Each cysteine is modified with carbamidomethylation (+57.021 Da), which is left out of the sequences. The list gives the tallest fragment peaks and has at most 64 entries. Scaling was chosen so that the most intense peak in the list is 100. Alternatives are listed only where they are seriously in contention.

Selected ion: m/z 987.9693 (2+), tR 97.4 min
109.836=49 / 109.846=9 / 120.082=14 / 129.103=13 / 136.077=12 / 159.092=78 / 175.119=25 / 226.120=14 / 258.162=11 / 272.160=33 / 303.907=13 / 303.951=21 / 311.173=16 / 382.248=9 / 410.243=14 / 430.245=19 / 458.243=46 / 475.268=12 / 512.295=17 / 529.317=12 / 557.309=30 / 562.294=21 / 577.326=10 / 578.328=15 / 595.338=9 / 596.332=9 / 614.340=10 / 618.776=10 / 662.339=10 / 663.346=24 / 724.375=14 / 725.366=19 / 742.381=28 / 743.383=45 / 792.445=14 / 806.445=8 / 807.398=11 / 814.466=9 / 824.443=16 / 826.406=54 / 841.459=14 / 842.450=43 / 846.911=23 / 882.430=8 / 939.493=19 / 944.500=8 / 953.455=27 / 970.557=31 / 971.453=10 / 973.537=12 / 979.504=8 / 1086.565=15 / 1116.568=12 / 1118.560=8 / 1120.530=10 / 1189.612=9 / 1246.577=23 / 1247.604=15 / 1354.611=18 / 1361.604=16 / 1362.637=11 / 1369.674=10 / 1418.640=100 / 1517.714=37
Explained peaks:
mz,ion
120.082,immonium F
136.077,immonium Y
159.092,immonium W
175.119,y1
272.160,b3
430.245,a4
458.243,b4
475.268,y4
529.317,a5
557.309,b5
562.294,y5
614.340,b6
663.346,y6
826.406,y7
939.493,y8
1086.565,y9
1246.577,y10
1361.604,y11
1418.640,y12
1517.714,y13
Likeliest peptide: TGLWVGDCFIYTSSVNR [confident]
Formula: C88H131N23O27S
Mass error: -3.3 ppm
Share of listed intensity explained: 46%
Bonds covered: 12 of 16
From protein: Coatomer subunit beta' (Copb2, O55029)
Observed mass: 1973.924 Da
Order not fixed by the main ion series: T1-L3, S14-N16

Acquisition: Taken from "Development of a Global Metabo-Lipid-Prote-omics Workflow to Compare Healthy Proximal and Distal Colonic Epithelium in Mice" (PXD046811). The specimen is from Mus musculus. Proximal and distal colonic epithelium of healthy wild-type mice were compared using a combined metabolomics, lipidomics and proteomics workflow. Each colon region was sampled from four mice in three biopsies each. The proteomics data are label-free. Sample details: genotype: wild type; health: healthy. Protease: trypsin. Instrument used: Q Exactive HF-X. Fragmentation used: HCD.